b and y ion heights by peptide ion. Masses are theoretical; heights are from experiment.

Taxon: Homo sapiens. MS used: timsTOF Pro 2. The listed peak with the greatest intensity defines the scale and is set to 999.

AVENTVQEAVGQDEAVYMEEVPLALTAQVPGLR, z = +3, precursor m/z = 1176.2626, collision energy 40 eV
345.224 233 y3
442.277 999 y4
515.246 410 b5
541.346 397 y5
614.314 472 b6
618.377 616 y12 2+
667.911 588 y13 2+
669.404 452 y6
740.441 376 y7
742.373 472 b7
841.489 445 y8
862.474 479 y16 2+
871.416 595 b8
942.453 459 b9
954.573 219 y9
1025.610 164 y10
1041.521 280 b10
1098.543 335 b11
1138.694 253 y11
1226.601 274 b12
1235.747 671 y12
1243.633 622 y23 2+
1328.686 157 y25 2+
1463.858 329 y14
1541.708 287 b15

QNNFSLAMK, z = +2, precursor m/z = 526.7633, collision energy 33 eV
278.153 428 y2
462.274 999 y4
504.220 676 b4
549.307 723 y5
696.375 171 y6
810.418 619 y7
924.461 390 y8

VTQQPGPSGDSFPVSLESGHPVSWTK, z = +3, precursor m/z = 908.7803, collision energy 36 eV
201.123 629 b2
329.182 681 b3
457.241 503 b4
521.272 326 y4
554.293 207 b5
611.315 511 b6
717.393 385 y6
795.400 437 b8
967.448 192 b10
998.505 318 y9
1086.024 407 y21 2+
1102.535 999 b22 2+
1134.550 799 y22 2+
1201.548 363 b12
1289.614 429 b25 2+
1523.785 81 y14

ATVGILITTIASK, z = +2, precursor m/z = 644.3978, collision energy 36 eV
305.182 396 y3
329.182 724 b4
418.266 534 y4
442.266 418 b5
519.314 560 y5
555.350 307 b6
620.361 735 y6
733.445 999 y7
846.529 867 y8
870.529 291 b9
959.614 328 y9
1016.635 470 y10
1054.651 122 b11
1115.703 159 y11

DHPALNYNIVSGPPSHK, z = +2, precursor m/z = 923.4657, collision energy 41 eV
253.093 999 b2
421.183 268 b4
534.267 755 b5
565.309 658 y5
709.363 500 y7
808.431 512 y8
921.515 828 y9
925.416 707 b8
1137.569 390 b10
1425.749 390 y13

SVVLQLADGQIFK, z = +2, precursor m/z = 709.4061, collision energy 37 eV
286.176 999 b3
294.181 448 y2
399.260 519 b4
407.265 590 y3
527.319 448 b5
535.324 682 y4
592.345 475 y5
640.403 371 b6
707.372 453 y6
711.440 284 b7
778.409 333 y7
826.467 251 b8
883.488 224 b9
891.493 780 y8
1011.547 224 b10
1019.552 257 y9
1132.636 349 y10
1231.704 246 y11

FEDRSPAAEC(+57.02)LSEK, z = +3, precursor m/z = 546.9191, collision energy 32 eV
363.187 999 y3
366.669 614 b6 2+
402.188 658 b7 2+
437.706 155 b8 2+
476.271 701 y4
502.740 794 y9 2+
548.246 552 b4
624.306 515 y11 2+
635.278 329 b5
636.302 230 y5
681.820 428 y12 2+
746.341 341 y13 2+
746.822 174 b13 2+
765.345 341 y6
803.368 372 b7
836.382 292 y7
874.405 143 b8
907.419 304 y8
1003.448 62 b9
1004.472 149 y9
1163.479 143 b10

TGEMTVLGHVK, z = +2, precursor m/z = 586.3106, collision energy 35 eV
383.240 421 y3
440.262 736 y4
553.346 920 y5
619.276 219 b6
652.414 579 y6
753.462 999 y7
884.502 552 y8
1070.566 473 y10